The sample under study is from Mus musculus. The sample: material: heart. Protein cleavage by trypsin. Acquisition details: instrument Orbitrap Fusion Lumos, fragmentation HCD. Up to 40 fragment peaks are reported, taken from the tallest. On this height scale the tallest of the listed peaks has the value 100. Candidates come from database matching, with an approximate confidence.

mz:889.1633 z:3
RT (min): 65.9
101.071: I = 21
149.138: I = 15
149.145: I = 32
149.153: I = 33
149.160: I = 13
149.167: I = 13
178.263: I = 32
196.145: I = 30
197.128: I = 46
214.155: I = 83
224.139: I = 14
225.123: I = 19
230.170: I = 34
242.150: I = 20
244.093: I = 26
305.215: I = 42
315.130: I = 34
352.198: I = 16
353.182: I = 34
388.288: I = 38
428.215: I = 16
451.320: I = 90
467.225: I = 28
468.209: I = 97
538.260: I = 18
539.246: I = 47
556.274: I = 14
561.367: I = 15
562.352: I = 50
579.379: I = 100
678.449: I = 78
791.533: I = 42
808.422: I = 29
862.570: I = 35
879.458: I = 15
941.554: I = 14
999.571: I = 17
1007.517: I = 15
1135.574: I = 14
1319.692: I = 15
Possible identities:
1) QIQDAIDMEK[TMTpro]AQQALVQK[TMTpro]: 0.90
Mods: a TMTpro tag on K10 and a TMTpro tag on K18
Molecular formula: C103[13C]14H199N27[15N]4O36S
Explained intensity: 73%
Cleavages seen: 8 of 17
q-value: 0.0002
Protein match: ATP synthase peripheral stalk subunit b, mitochondrial (Atp5pb, Q9CQQ7)
Location: 145-162
Matched peaks: 101.07 -> a1 | 214.16 -> a2 | 224.14 -> b2-18 | 225.12 -> b2-17 | 242.15 -> b2 | 244.09 -> int QD | 305.22 -> whole tag | 315.13 -> int QDA | 352.20 -> b3-18 | 353.18 -> b3-17 | 428.22 -> int IQDA | 451.32 -> y1 | 467.23 -> b4-18 | 468.21 -> b4-17 | 538.26 -> b5-18 | 539.25 -> b5-17 | 556.27 -> b5 | 561.37 -> y2-18 | 562.35 -> y2-17 | 579.38 -> y2 | 678.45 -> y3 | 791.53 -> y4 | 808.42 -> int DMEK[TMTpro] | 862.57 -> y5 | 941.55 -> y11(2+)